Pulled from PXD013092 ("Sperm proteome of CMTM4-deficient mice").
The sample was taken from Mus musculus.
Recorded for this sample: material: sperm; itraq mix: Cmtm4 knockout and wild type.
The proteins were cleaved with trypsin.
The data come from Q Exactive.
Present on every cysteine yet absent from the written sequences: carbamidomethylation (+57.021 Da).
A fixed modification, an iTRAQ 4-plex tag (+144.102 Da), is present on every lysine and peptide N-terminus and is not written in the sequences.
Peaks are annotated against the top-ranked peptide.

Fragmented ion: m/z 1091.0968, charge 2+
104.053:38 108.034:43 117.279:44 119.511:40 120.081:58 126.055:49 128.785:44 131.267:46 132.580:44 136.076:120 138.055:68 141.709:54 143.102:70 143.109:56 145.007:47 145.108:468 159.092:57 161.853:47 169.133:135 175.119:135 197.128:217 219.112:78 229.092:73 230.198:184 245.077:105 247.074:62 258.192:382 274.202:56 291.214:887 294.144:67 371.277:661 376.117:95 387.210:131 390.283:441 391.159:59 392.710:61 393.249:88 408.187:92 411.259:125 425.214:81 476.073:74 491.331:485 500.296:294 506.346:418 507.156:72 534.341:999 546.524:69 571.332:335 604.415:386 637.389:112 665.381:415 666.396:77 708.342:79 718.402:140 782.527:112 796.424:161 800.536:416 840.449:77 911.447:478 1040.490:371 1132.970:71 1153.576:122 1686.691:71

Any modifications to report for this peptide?
The answer is no.

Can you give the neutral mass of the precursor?
Mass (neutral) 2180.179 Da, computed as (m/z − 1.00728) × 2.

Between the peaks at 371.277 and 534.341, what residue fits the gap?
A difference of 163.064 is observed; it matches tyrosine (Y), residue mass 163.063.

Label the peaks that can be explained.
291.214: y1
390.283: y2
491.331: y3
604.415: y4
800.536: y6
258.192: b1
371.277: b2
534.341: b3
665.381: b4
796.424: b5
911.447: b6
1040.490: b7
1153.576: b8
782.527: y6-H2O
230.198: a1
506.346: a3
637.389: a4
169.133: internal PV-CO
197.128: internal PV
229.092: internal NN
245.077: internal DE
247.074: internal MD
376.117: internal MDE
411.259: internal PVLT
425.214: internal NNPV
507.156: internal MMDE
104.053: immonium M
136.076: immonium Y
145.108: whole tag

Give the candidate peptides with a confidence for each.
ILYMMDEINNPVLTVK (confident, 99%)